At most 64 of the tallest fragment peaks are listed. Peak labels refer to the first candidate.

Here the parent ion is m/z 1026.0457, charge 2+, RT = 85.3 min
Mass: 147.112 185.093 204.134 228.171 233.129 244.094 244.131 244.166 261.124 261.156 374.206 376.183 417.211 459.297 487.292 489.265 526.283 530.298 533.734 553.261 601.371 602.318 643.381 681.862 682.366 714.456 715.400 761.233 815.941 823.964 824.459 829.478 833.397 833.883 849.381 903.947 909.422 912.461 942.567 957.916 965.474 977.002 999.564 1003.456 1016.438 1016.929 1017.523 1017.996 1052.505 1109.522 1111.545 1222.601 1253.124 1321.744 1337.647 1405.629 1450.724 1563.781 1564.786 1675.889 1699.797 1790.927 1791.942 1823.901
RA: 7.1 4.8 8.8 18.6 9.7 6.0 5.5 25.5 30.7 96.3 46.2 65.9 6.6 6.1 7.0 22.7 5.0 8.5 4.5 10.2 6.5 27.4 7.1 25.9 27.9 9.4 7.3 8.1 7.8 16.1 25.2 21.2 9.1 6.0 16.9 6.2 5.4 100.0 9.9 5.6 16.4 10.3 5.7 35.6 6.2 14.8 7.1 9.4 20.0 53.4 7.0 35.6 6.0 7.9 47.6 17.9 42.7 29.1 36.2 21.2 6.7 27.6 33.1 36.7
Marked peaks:
y1 147.11
y2 261.16
y3 376.18
y4 489.27
y9 965.47
y10 1052.51
y11 1109.52
y12 1222.60
y13 1337.65
y14 1450.72
y15 1563.78
y17 1823.90
y17++ 912.46
b2 228.17
b5 601.37
b6 714.46
b7 829.48
b8 942.57
b16 1675.89
b17 1790.93
y2-NH3 244.13
y17-NH3++ 903.95
precursor-NH3++ 1017.52
PY-CO internal 233.13
PY internal 261.12
PYI internal 374.21
PYII internal 487.29
PYIID internal 602.32
PYIIDL internal 715.40
y15 13C 1564.79
b17 13C 1791.94
Ranking:
1. VKPYIIDLGSGNGTFLN[+0.9840]NK, 99%
Elemental formula: C93H147N23O29
Monoisotopic mass: 2050.0735 Da
Explained intensity: 71%
Bonds covered: 12 of 18
Observed mass: 2050.077 Da
Stretches of unproven order: V1-K2, P3-Y4, G11-F15

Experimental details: The sample comes from Homo sapiens. Conditions of this sample: strain: U2OS; treatment: untreated; time: 0 h; extract: His10-SUMO-2 conjugate purification (denaturing). The enzyme used for digestion was trypsin. Fragmentation used: HCD.